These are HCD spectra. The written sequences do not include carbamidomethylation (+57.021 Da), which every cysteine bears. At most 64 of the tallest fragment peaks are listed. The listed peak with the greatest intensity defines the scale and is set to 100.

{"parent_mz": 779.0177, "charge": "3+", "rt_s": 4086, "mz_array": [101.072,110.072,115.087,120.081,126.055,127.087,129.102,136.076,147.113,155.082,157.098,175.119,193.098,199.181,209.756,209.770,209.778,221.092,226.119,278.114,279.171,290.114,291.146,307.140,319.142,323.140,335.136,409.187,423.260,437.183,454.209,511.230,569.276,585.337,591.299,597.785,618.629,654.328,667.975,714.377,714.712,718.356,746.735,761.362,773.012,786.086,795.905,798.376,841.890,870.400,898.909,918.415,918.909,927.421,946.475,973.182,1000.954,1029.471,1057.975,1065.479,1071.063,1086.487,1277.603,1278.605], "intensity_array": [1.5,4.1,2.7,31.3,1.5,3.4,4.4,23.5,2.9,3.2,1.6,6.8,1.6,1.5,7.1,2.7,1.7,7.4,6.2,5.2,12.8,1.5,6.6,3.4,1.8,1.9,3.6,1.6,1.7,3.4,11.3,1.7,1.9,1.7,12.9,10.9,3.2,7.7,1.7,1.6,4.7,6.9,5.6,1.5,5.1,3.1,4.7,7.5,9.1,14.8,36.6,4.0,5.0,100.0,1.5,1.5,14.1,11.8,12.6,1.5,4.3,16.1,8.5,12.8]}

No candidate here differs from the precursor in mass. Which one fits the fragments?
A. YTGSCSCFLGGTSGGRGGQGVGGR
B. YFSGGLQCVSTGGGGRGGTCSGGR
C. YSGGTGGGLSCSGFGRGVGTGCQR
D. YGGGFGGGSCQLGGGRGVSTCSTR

Option: D; peptide: YGGGFGGGSCQLGGGRGVSTCSTR. Matching b and y ions: 2 for A, 5 for B, 3 for C and 17 for D.

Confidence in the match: 0.99
Fragment assignments:
ion	m/z
y19++	927.421
y18++	898.909
imm F	120.081
imm Y	136.076
y23++	1086.487
y17++	870.400
y20++	1000.954
y22++	1057.975
y21++	1029.471
y12++	597.785
y16++	841.890
y13++	654.328
y15++	798.376
b2+	221.092
y14++	718.356
y1+	175.119
b3+	278.114
precursor-H2O+++	773.012
y19-NH3++	918.909
internal-GV-CO	129.102
y19-H2O++	918.415
b4+	335.136
a4+	307.140
y11++	569.276
internal-GGGF	319.142
a2+	193.098
internal-GV	157.098
imm Q	101.072